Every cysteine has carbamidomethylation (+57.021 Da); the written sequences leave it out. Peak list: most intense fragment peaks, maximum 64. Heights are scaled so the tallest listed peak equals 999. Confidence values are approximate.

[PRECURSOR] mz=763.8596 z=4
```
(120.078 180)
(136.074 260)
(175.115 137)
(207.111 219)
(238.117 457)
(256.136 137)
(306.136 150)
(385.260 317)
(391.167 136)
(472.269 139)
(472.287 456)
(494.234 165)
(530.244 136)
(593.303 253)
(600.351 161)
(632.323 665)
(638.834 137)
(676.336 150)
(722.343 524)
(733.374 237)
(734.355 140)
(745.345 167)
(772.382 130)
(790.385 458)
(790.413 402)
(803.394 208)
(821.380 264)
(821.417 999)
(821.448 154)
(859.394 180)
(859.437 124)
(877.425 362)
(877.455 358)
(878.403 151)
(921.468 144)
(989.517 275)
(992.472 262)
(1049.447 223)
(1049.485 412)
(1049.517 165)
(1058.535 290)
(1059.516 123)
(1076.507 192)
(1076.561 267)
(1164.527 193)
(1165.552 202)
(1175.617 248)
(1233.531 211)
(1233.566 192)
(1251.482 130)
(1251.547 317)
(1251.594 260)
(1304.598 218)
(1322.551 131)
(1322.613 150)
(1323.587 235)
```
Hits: {"KYSDVEVPASVTGYSFASDGDSGTCSPLR": "99%"}
Mods: only the fixed ones
Precursor error: +10.6 ppm
Organism: Homo sapiens
Interpreted peaks:
ion	m/z
immonium F	120.078
immonium Y	136.074
y3+	385.260
y4+	472.287
b4+	494.234
b10-NH3++	530.244
b5+	593.303
y5+	632.323
b12++	638.834
b6+	722.343
y6+	733.374
y7-H2O+	772.382
y7+	790.385
b7-H2O+	803.394
b7+	821.417
y8-H2O+	859.394
y8+	877.425
b9+	989.517
y9+	992.472
y10+	1049.485
b10-H2O+	1058.535
b10-NH3+	1059.516
b10+	1076.507
y11+	1164.527
b11+	1175.617
y12-H2O+	1233.531
y12+	1251.547
y13+	1322.551

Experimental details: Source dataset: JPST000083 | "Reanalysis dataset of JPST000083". The origin of the sample is Homo sapiens. Sample conditions: strain: 414C2 induced pluripotent stem cell line; material: cells. Proteins were digested with trypsin. Instrument | TripleTOF 5600.